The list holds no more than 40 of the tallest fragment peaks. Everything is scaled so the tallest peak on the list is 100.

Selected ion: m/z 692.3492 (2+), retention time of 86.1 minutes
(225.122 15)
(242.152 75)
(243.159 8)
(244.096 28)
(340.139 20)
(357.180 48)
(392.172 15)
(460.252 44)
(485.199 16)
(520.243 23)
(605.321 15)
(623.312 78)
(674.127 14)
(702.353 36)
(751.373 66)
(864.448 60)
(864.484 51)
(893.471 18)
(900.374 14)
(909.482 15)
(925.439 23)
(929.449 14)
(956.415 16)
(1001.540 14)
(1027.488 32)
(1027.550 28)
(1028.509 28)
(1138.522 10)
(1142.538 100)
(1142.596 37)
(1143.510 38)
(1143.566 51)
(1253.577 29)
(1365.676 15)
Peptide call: LQDYLQYGLDR - confident, 99%
Modified residues: none | Precursor error: +0.6 ppm | Share of listed intensity explained: 49% | Backbone bonds with an ion: 6 of 10 | Protein: Otoferlin (D915_003628, A0A4E0S279) | Protein's organism: Fasciola hepatica | Measured neutral mass: 1382.684 Da | Residues the ladder does not order: L1-Q2, G8-R11
Ions assigned:
460.252	y4
623.312	y5
751.373	y6
864.448	y7
1142.538	y9
242.152	b2
357.180	b3
520.243	b4
1253.577	y10-NH3
225.122	b2-NH3

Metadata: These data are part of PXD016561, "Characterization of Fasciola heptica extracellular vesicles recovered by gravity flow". Sample source (organism): Fasciola hepatica. Extracellular vesicles from 5 h adult worm excretory-secretory culture, concentrated by gravity flow dialysis (1000 kDa) and 0.2 µm filtered; in-solution trypsin digestion, C18 stage tip, nanoLC-ESI-MS/MS on Orbitrap Fusion, Mascot/Scaffold search. Sample details: material: extracellular vesicles from excretory-secretory products; time: adult stage, 5 h culture; extract: gravity flow dialysis isolation. The digest was prepared with trypsin.